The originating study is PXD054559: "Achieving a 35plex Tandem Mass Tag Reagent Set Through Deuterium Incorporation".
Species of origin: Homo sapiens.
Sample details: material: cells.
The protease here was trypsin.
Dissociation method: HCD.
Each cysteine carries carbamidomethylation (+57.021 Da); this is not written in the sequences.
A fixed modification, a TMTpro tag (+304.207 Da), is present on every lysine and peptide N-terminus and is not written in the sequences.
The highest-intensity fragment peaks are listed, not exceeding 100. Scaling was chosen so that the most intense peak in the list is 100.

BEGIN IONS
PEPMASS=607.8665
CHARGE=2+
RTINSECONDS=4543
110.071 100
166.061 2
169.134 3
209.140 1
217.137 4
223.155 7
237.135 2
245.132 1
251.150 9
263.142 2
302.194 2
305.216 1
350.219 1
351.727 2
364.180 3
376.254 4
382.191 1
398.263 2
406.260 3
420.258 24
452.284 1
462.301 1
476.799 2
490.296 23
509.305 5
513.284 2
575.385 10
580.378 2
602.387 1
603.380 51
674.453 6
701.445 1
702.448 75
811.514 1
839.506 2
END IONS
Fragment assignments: 263.14 y2, 513.28 y4, 376.25 b1, 490.30 b2, 603.38 b3, 702.45 b4, 839.51 b5, 420.26 b5²⁺, 476.80 b6²⁺, 245.13 y2-H2O, 462.30 a2, 575.39 a3, 674.45 a4, 811.51 a5, 209.14 int(VH-CO), 223.16 int(HL-CO), 237.14 int(VH), 251.15 int(HL), 350.22 int(IVH), 382.19 int(HLM), 110.07 Imm-H, 305.22 intact tag
Best match: ANIVHLML, 0.98
Monoisotopic mass: 1213.7178 Da
Precursor error: +0.6 ppm
Matched intensity: 91%
Protein match: Exportin-2 (CSE1L, P55060)
Measured neutral mass: 1213.718 Da